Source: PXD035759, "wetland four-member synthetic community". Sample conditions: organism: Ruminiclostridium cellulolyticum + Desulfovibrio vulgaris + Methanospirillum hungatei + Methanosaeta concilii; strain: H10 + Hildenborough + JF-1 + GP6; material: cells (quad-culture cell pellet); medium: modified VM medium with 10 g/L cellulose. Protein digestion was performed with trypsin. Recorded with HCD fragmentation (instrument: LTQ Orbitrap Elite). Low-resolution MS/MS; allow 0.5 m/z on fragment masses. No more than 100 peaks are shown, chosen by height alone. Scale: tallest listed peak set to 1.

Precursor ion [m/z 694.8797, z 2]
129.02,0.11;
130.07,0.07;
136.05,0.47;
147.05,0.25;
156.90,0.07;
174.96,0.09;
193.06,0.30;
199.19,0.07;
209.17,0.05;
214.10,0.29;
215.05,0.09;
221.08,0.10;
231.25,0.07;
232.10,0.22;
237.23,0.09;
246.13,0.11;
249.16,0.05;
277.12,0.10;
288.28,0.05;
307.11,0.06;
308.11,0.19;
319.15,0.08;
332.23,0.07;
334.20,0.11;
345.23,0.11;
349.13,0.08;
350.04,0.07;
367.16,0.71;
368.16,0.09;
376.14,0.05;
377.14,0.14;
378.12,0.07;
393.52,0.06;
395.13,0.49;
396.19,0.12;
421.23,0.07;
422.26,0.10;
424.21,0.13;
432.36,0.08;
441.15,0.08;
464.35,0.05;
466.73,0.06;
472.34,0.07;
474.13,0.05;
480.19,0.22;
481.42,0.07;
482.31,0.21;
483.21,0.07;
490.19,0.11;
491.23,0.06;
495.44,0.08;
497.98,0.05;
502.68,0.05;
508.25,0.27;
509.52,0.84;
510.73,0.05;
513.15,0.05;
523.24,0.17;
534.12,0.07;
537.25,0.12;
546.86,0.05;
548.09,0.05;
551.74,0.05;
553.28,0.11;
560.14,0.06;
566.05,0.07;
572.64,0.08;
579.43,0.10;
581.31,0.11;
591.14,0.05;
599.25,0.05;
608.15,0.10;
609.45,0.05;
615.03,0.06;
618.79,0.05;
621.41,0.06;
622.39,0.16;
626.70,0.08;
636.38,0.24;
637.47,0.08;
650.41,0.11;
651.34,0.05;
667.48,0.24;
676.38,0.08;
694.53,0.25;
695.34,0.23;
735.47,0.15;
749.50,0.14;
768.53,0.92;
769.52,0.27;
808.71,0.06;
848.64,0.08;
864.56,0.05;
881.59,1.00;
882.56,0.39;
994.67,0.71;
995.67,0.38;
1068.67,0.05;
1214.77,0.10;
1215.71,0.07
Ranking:
  SSGYIITNAHVVK (99%)
Precursor mass error: -0.8 ppm
Explained intensity: 57%
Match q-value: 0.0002
Organism: Ruminiclostridium cellulolyticum
Neutral mass: 1387.745 Da
Order taken from the database: V12-K13
Peak annotations: 246.13 = y2, 345.23 = y3, 482.31 = y4, 553.28 = y5, 667.48 = y6, 334.20 = y6(2+), 768.53 = y7, 881.59 = y8, 994.67 = y9, 497.98 = y9(2+), 579.43 = y10(2+), 1214.77 = y11, 608.15 = y11(2+), 174.96 = b2, 232.10 = b3, 395.13 = b4, 508.25 = b5, 621.41 = b6, 129.02 = y1-H2O, 464.35 = y4-H2O, 650.41 = y6-NH3, 864.56 = y8-NH3, 214.10 = b3-H2O, 377.14 = b4-H2O, 490.19 = b5-H2O, 367.16 = a4, 480.19 = a5, 147.05 = y1 or a2, 136.05 = immonium Y, 396.19 = b4 M+1, 483.21 = y4 M+1, 769.52 = y7 M+1, 882.56 = y8 M+1, 995.67 = y9 M+1, 1215.71 = y11 M+1